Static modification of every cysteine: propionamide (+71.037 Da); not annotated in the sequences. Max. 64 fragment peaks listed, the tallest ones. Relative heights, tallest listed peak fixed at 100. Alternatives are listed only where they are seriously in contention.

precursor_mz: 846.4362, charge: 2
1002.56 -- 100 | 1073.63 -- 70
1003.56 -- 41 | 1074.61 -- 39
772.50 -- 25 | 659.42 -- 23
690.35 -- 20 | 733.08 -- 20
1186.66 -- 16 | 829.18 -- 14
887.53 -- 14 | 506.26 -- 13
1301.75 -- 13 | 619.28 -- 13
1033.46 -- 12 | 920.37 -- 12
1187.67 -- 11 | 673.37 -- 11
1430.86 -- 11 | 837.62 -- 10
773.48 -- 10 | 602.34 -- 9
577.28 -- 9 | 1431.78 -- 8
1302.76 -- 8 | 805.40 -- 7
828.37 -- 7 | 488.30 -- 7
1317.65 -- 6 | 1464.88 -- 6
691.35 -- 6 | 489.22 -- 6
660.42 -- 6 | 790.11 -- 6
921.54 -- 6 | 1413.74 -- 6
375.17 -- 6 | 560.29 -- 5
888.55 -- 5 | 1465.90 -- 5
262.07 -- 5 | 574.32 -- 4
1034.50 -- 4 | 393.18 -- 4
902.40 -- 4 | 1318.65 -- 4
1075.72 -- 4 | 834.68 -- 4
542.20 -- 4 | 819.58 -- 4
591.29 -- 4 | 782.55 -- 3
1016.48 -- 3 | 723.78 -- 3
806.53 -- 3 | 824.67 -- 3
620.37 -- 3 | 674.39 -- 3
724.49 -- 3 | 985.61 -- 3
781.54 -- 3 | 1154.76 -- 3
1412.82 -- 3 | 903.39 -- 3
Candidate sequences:
- INYDLAN[Deamidated]DLGNLISR, high
PTMs: deamidation on N7
Molecular formula: C73H118N20O26
Monoisotopic mass: 1690.8526 Da
Error: +3.1 ppm
Bonds covered: 11 of 14
Protein's organism: Clostridioides difficile
Order not shown by the fragments: G10-L12, S14-R15
Ions assigned:
262.07  y(2)+
375.17  y(3)+
506.26  b(4)+
591.29  a(5)+
602.34  b(5)-NH3+ or y(5)+
619.28  b(5)+
620.37  b(5)+ isotope
659.42  y(6)+
660.42  y(6)+ isotope
673.37  b(6)-NH3+
674.39  b(6)-NH3+ isotope
690.35  b(6)+
691.35  b(6)+ isotope
733.08  y(13)++
772.50  y(7)+
773.48  y(7)+ isotope
790.11  y(14)++
805.40  b(7)+
806.53  b(7)+ isotope
837.62  precursor-H2O++
887.53  y(8)+
888.55  y(8)+ isotope
902.40  b(8)-H2O+
920.37  b(8)+
921.54  b(8)+ isotope
985.61  y(9)-NH3+
1002.56  y(9)+
1003.56  y(9)+ isotope
1016.48  b(9)-NH3+
1033.46  b(9)+
1034.50  b(9)+ isotope
1073.63  y(10)+
1074.61  y(10)+ isotope
1186.66  y(11)+
1187.67  y(11)+ isotope
1301.75  y(12)+
1302.76  y(12)+ isotope
1317.65  b(12)+
1318.65  b(12)+ isotope
1412.82  b(13)-H2O+
1413.74  b(13)-NH3+
1430.86  b(13)+
1431.78  b(13)+ isotope
1464.88  y(13)+
1465.90  y(13)+ isotope

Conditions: Derived from Clostridioides difficile 630. Cytosolic protein from sonicated cells, 14N sample mixed 1:1 with 15N heavy standard, SDS-PAGE with 10 gel slices, in-gel trypsin digestion, iRT peptides; nanoLC C18 80 min gradient, LTQ Orbitrap Velos Pro, top-20 DDA. The sample: strain: 630Δerm; material: cells; extract: cytosolic protein fraction; medium: brain heart infusion (BHI) complex medium; time: late exponential phase; internal standard: 15N-labelled cells grown on 15N-CDCM. The proteins had been digested by trypsin. MS2 spectra: CID, acquired on LTQ Orbitrap Velos. Fragment m/z values are accurate only to about 0.5.